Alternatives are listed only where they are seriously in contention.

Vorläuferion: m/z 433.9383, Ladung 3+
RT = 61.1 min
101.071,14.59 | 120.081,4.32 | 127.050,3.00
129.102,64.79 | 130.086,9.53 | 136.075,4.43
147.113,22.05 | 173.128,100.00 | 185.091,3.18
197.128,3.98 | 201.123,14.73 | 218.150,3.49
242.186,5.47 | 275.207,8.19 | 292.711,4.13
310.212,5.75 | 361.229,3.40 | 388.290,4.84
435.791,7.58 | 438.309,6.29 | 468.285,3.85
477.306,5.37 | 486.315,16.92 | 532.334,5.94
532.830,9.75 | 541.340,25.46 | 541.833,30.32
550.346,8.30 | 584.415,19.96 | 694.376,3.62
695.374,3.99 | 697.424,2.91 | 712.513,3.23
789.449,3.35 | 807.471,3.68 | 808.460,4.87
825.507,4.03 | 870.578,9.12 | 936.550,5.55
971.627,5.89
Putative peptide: SLQTGTKPVLKK (99%)
Modifications: none
Formula: C58H106N16O17
Calculated monoisotopic mass: 1298.7922 Da
Mass error: +0.7 ppm
Intensity explained: 84%
Bond coverage: 8 of 11
From protein: Cytochrome b-c1 complex subunit 1, mitochondrial (COR1, P07256)
Species: Saccharomyces cerevisiae
Measured neutral mass: 1298.793 Da
Termini: one end was not made by the enzyme
Order taken from the database: S1-L2, G5-T6, P8-V9
Fragment annotation: 173.128 -> a(2); 129.102 -> y(1)-H2O; 541.833 -> y(10)-NH3(2+); 541.340 -> y(10)-H2O(2+); 147.113 -> y(1); 584.415 -> y(5); 486.315 -> y(9)(2+); 201.123 -> b(2); 101.071 -> Q immonium; 130.086 -> y(1)-NH3; 870.578 -> y(8); 550.346 -> y(10)(2+); 275.207 -> y(2); 435.791 -> y(8)(2+); 438.309 -> int KPVL; 971.627 -> y(9); 310.212 -> int PVL; 242.186 -> int LK; 477.306 -> y(9)-H2O(2+); 388.290 -> y(3); 292.711 -> y(5)(2+); 197.128 -> int PV; 712.513 -> y(6)

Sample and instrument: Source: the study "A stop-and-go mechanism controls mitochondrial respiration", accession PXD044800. Source species: Saccharomyces cerevisiae. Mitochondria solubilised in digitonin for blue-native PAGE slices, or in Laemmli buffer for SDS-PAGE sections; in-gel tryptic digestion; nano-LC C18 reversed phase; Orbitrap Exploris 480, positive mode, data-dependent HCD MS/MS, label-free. Sample conditions: material: mitochondria. Enzyme used for proteolysis: trypsin. Acquisition was done on Orbitrap Exploris 480.